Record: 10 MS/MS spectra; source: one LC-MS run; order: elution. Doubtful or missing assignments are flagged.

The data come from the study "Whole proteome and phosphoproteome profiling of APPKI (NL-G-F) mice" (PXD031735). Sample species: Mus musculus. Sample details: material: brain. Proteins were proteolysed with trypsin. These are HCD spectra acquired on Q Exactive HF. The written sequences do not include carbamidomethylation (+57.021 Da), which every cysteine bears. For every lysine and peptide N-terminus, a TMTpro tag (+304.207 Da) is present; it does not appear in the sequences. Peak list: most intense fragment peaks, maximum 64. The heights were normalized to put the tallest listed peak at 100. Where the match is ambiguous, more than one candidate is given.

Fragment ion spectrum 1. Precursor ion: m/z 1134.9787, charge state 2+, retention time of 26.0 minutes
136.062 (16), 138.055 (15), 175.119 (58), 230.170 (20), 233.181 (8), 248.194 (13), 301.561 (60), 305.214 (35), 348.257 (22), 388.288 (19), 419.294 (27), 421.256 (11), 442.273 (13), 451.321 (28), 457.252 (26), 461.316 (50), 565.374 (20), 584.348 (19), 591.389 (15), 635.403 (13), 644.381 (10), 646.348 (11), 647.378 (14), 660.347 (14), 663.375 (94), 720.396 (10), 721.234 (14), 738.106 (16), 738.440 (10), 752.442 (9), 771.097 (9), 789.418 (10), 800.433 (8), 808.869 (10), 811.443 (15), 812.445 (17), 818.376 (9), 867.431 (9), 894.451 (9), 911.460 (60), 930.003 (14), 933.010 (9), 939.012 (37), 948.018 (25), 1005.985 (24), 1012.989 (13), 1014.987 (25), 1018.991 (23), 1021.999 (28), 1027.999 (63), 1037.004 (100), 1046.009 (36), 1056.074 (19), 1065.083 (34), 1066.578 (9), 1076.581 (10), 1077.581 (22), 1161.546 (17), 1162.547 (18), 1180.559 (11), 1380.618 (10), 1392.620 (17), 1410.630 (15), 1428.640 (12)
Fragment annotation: y(1) = 175.119, y(3) = 421.256, y(8) = 911.460, b(1) = 461.316, b(3) = 663.375, b(4) = 720.396, b(3)-NH3 = 646.348, b(5)-H3PO4 = 789.418, whole tag = 305.214
Peptide: RSDGS[+79.9663]TSS[+79.9663]DTTSNSFVR with an M+1 precursor 30% or RSDGS[+79.9663]TS[+79.9663]SDTTSNSFVR with an M+1 precursor 20% or RSDGS[+79.9663]T[+79.9663]SSDTTSNSFVR with an M+1 precursor 10% or RSDGSTS[+79.9663]S[+79.9663]DTTSNSFVR with an M+1 precursor 10% or anything else 30%
The fragments leave the site open.

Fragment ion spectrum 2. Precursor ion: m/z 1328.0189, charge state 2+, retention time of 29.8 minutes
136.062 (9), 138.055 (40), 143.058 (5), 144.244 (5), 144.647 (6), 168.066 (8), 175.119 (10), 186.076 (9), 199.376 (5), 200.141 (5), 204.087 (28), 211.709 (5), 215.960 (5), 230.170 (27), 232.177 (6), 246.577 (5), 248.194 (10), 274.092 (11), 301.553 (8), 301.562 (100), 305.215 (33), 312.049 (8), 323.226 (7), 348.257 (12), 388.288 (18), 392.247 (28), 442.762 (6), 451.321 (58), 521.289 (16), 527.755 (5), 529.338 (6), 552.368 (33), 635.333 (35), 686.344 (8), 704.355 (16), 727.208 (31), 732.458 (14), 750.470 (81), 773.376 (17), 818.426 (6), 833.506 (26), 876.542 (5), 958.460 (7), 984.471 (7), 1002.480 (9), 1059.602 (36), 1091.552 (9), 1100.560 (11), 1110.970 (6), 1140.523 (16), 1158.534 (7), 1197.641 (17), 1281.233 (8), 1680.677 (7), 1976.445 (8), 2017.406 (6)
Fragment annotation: y(1) = 451.321, y(2) = 552.368, y(4) = 750.470, b(1) = 392.247, b(2) = 521.289, b(3) = 635.333, y(4)-H2O = 732.458, y(5)-CH4SO = 833.506, y(7)-CH4SO = 1059.602, b(4)-H3PO4 = 704.355, whole tag = 305.215
Peptide: SENS[+79.9663]S[+79.9663]TQS[+79.9663]S[+79.9663]PEM[+15.9949]PTTK 35% or SENS[+79.9663]ST[+79.9663]QS[+79.9663]S[+79.9663]PEM[+15.9949]PTTK 20% or SENS[+79.9663]S[+79.9663]T[+79.9663]QSS[+79.9663]PEM[+15.9949]PTTK 20% or SENSS[+79.9663]T[+79.9663]QS[+79.9663]S[+79.9663]PEM[+15.9949]PTTK 5% or anything else 20%
The fragments leave the site open.

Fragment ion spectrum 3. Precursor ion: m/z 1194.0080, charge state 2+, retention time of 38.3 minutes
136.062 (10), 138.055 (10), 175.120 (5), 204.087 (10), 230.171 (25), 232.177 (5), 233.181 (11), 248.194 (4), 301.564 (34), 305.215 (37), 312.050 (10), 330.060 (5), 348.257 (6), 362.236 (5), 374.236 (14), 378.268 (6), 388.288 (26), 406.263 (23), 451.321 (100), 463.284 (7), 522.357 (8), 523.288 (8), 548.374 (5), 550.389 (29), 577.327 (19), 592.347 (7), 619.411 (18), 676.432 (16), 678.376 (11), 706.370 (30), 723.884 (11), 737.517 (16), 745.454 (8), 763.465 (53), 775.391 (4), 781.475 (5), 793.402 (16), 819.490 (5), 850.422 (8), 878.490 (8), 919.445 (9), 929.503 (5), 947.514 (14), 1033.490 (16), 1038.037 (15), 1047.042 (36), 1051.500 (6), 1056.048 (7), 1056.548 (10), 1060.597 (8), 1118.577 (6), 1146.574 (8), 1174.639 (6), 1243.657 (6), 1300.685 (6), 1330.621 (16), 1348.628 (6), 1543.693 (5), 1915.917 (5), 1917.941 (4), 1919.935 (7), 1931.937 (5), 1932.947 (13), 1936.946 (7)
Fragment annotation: y(1) = 451.321, y(2) = 550.389, b(1) = 406.263, b(2) = 463.284, b(3) = 577.327, b(4) = 706.370, b(5) = 793.402, b(6) = 850.422, y(3)-H3PO4 = 619.411, y(4)-H3PO4 = 676.432, y(5)-H3PO4 = 763.465, y(6)-H3PO4 = 878.490, b(5)-H2O = 775.391, b(7)-H3PO4 = 919.445, b(8)-H3PO4 = 1033.490, b(9)-H3PO4 = 1146.574, a(1) = 378.268, a(4) = 678.376, whole tag = 305.215
Peptide: TGNESGS[+79.9663]NLS[+79.9663]DSGS[+79.9663]VK 95%
Molecular formula: C75[13C]14H152N21[15N]4O44P3
Calculated monoisotopic mass: 2385.9989 Da

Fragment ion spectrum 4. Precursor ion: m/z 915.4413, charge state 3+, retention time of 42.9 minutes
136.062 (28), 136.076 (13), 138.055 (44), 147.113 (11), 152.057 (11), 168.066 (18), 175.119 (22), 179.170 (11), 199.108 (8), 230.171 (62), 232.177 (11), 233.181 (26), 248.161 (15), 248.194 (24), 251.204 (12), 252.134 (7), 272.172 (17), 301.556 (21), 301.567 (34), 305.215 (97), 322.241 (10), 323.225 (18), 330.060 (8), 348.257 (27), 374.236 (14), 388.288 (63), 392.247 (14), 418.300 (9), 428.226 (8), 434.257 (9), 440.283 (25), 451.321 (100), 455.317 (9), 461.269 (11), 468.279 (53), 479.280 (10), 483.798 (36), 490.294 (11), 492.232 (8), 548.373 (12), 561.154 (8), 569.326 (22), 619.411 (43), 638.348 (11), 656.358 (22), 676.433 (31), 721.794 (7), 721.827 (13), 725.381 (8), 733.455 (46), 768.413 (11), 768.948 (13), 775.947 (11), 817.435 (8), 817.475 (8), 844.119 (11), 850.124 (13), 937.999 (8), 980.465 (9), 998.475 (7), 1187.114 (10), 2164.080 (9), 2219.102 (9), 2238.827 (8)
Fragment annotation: y(1) = 451.321, y(3) = 676.433, y(4) = 733.455, b(1) = 468.279, b(2) = 569.326, b(3) = 656.358, b(3)-H2O = 638.348, b(4)-H3PO4 = 725.381, b(7)-H3PO4 = 998.475, a(1) = 440.283, immonium Y = 136.076, whole tag = 305.215
Peptide: YTSS[+79.9663]SADS[+79.9663]EEGKGPQK with an M+1 precursor 45% or YTSSS[+79.9663]ADS[+79.9663]EEGKGPQK with an M+1 precursor 40% or anything else 15%
The fragments leave the site open.

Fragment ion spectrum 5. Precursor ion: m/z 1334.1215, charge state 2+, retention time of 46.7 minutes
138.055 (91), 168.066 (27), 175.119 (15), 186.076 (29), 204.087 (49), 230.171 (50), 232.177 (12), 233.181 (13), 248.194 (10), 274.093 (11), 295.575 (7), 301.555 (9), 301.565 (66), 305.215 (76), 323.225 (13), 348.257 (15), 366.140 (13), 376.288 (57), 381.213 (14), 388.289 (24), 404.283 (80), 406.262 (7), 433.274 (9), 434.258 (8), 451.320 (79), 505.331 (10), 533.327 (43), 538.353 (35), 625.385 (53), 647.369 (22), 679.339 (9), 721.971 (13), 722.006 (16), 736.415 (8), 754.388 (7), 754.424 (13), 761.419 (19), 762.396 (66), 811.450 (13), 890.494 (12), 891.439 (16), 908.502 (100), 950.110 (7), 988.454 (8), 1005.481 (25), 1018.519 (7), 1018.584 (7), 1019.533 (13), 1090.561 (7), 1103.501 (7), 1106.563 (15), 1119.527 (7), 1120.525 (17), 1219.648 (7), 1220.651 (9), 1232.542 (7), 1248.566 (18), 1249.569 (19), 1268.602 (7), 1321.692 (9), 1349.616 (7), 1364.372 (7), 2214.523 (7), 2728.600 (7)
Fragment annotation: y(1) = 451.320, y(2) = 538.353, y(3) = 625.385, y(4) = 754.424, y(5) = 811.450, y(6) = 908.502, b(1) = 404.283, b(2) = 533.327, b(3) = 647.369, b(4) = 762.396, b(5) = 891.439, b(6) = 1005.481, b(7) = 1119.527, b(8) = 1248.566, b(9) = 1349.616, y(4)-H2O = 736.415, y(6)-H2O = 890.494, y(7)-H2O = 1019.533, y(8)-H3PO4 = 1106.563, y(9)-H3PO4 = 1219.648, b(6)-NH3 = 988.454, a(1) = 376.288, a(2) = 505.331, whole tag = 305.215, b(7) iso1 = 1120.525, y(9)-H3PO4 iso1 = 1220.651, b(8) iso1 = 1249.569
Peptide: VENDENNETLS[+79.9663]EPGESSK with an M+1 precursor 99%
Molecular formula: C94[13C]14H175N24[15N]4O47P
Calculated monoisotopic mass: 2665.2253 Da
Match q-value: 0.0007

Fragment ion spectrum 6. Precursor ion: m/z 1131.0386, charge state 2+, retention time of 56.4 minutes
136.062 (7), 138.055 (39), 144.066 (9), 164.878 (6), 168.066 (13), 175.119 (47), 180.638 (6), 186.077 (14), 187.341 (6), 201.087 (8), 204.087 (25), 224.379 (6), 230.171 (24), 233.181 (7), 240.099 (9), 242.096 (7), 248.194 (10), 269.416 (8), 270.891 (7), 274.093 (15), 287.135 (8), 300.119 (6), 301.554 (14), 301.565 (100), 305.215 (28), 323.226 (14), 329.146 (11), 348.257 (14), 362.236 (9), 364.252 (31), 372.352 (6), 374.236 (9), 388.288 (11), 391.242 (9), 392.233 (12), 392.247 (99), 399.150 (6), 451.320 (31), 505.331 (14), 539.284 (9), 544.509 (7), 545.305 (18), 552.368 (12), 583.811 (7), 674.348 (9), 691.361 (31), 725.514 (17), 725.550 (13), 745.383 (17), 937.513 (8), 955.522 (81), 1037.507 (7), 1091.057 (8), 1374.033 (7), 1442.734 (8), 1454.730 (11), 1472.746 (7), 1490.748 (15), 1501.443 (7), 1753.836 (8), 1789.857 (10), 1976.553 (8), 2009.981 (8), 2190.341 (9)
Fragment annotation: y(1) = 175.119, y(4) = 545.305, y(5) = 674.348, y(6) = 745.383, y(8) = 955.522, b(1) = 392.247, b(4) = 691.361, b(8) = 1037.507, y(2)-NH3 = 287.135, y(8)-H2O = 937.513, a(1) = 364.252, int. PSD = 300.119, int. AEQ = 329.146, int. PIAEQ = 539.284, whole tag = 305.215
Peptide: SPSDSSTAST[+79.9663]PIAEQIER with an M+1 precursor 65% or SPSDSSTAS[+79.9663]TPIAEQIER with an M+1 precursor 15% or anything else 20%
The fragments leave the site open.

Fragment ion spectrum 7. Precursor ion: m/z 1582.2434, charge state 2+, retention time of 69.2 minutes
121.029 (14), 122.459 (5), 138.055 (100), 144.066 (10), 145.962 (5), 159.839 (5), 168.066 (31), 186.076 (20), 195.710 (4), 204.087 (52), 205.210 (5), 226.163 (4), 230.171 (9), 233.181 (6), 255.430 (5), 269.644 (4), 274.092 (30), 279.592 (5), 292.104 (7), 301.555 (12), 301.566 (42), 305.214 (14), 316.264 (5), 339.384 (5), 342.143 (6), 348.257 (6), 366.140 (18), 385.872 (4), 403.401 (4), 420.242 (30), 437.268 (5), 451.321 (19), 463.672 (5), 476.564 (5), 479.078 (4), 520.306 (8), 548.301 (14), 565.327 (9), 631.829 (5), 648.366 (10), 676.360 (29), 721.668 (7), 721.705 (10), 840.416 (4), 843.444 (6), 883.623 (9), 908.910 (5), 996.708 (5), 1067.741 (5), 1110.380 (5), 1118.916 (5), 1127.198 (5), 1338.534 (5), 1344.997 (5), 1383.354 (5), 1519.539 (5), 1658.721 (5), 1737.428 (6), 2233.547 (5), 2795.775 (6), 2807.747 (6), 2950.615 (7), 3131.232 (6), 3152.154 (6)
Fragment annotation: y(1) = 451.321, y(2) = 883.623, y(3) = 996.708, y(4) = 1067.741, b(1) = 420.242, b(2) = 548.301, b(3) = 676.360, a(2) = 520.306, a(3) = 648.366, whole tag = 305.214
Peptide: DQQPS[+79.9663]GS[+79.9663]EGEDDDAEAALKK with an M+1 precursor 90%
Molecular formula: C107[13C]21H209N27[15N]6O54P2
Calculated monoisotopic mass: 3161.4625 Da
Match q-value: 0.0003

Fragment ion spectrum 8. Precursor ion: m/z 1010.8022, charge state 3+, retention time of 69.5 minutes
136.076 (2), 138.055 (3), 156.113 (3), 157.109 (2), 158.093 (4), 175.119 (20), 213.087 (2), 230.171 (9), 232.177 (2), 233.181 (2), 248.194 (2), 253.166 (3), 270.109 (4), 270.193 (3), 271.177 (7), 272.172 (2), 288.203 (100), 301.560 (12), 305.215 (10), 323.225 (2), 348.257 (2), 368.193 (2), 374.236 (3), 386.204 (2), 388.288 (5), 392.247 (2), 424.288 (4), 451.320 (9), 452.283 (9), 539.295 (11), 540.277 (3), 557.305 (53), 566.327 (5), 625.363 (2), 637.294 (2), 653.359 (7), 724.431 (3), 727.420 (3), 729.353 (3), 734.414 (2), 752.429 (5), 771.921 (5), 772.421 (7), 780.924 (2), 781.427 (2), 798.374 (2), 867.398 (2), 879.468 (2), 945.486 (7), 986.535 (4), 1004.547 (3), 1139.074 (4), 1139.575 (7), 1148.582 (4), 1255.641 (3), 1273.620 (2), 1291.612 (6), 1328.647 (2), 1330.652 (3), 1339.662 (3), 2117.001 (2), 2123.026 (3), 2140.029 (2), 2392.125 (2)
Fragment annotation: y(1) = 175.119, y(2) = 288.203, y(5) = 557.305, y(7) = 729.353, b(1) = 452.283, b(2) = 566.327, b(3) = 653.359, b(4) = 752.429, y(1)-H2O = 157.109, y(1)-NH3 = 158.093, y(2)-H2O = 270.193, y(2)-NH3 = 271.177, y(3)-NH3 = 386.204, y(5)-H2O = 539.295, y(5)-NH3 = 540.277, y(8)-H3PO4 = 798.374, y(12)-H3PO4 2+ = 780.924, b(4)-H2O = 734.414, a(1) = 424.288, a(3) = 625.363, a(4) = 724.431, int. PD = 213.087, int. DGP = 270.109, immonium Y = 136.076, whole tag = 305.215, y(12)-H3PO4 2+ iso1 = 781.427
Peptide: FNSVS[+79.9663]SYSDSRKSS[+79.9663]GDGPDLR with an M+1 precursor 25% or FNSVSS[+79.9663]YSDSRKSS[+79.9663]GDGPDLR with an M+1 precursor 15% or FNSVSSYS[+79.9663]DSRKSS[+79.9663]GDGPDLR with an M+1 precursor 10% or FNSVSSYSDSRKS[+79.9663]S[+79.9663]GDGPDLR with an M+1 precursor 5% or anything else 45%
The fragments leave the site open.

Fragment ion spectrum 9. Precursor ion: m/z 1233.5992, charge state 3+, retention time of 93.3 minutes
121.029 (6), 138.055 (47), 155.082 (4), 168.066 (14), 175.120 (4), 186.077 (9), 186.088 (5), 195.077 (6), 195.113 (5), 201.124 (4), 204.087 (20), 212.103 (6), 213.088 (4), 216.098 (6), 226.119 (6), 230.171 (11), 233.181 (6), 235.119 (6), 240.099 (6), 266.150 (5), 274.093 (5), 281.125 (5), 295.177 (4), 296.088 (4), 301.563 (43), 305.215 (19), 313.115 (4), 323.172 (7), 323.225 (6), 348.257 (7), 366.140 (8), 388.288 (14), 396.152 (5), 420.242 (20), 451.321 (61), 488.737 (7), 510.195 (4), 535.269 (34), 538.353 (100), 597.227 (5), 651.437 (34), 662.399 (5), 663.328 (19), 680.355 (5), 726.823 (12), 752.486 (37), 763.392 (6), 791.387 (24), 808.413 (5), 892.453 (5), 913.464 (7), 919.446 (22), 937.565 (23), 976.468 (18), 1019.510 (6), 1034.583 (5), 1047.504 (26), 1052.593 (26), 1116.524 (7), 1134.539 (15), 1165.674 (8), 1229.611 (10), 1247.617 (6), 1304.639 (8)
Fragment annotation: y(1) = 451.321, y(2) = 538.353, y(3) = 651.437, y(4) = 752.486, y(6) = 937.565, y(7) = 1052.593, y(8) = 1165.674, b(1) = 420.242, b(2) = 535.269, b(3) = 663.328, b(4) = 791.387, b(5) = 919.446, b(6) = 976.468, b(7) = 1047.504, b(8) = 1134.539, b(9) = 1247.617, b(10) = 1304.639, y(7)-H2O = 1034.583, b(8)-H2O = 1116.524, b(9)-H2O = 1229.611, a(4) = 763.392, a(7) = 1019.510, int. QG = 186.088, int. SL = 201.124, int. SQ = 216.098, whole tag = 305.215
Peptide: DDQQQGASLGTS[+79.9663]QDNSQTSSLIDGQTLSK with an M+1 precursor 20% or DDQQQGASLGTSQDNSQTS[+79.9663]SLIDGQTLSK with an M+1 precursor 15% or DDQQQGASLGTSQDNS[+79.9663]QTSSLIDGQTLSK with an M+1 precursor 15% or DDQQQGASLGTSQDNSQTSS[+79.9663]LIDGQTLSK with an M+1 precursor 15% or anything else 35%
The fragments leave the site open.

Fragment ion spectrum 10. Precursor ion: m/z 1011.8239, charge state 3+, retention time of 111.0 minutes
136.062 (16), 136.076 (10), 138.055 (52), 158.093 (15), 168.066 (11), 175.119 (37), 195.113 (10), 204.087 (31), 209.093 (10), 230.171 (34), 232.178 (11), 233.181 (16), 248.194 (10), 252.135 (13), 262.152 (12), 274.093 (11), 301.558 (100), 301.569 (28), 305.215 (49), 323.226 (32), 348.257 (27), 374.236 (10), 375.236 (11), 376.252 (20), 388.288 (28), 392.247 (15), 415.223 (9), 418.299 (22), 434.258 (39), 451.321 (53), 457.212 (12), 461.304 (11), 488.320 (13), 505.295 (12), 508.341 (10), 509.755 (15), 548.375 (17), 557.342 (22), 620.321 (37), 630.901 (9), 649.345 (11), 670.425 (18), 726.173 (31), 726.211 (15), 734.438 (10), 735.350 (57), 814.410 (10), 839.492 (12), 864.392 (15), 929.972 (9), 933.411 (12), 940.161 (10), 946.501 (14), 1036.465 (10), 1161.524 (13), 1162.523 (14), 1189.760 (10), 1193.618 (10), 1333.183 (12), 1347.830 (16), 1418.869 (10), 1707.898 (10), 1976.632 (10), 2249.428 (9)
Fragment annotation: y(1) = 175.119, y(2) = 262.152, y(3) = 375.236, y(4) = 488.320, b(1) = 434.258, b(2) = 505.295, b(3) = 620.321, b(4) = 735.350, b(5) = 864.392, y(1)-NH3 = 158.093, y(5)-H3PO4 = 557.342, y(6)-H3PO4 = 670.425, y(8)-H3PO4 = 1189.760, y(9)-H3PO4 2+ = 630.901, y(10)-H3PO4 = 1347.830, y(11)-H3PO4 = 1418.869, b(6)-H3PO4 = 933.411, b(8)-H3PO4 = 1161.524, whole tag = 305.215, b(8)-H3PO4 iso1 = 1162.523
Peptide: EADDES[+79.9663]LDEQASASKLS[+79.9663]LLSR with an M+1 precursor 98%
Molecular formula: C108[13C]14H206N28[15N]4O52P2
Calculated monoisotopic mass: 3031.4285 Da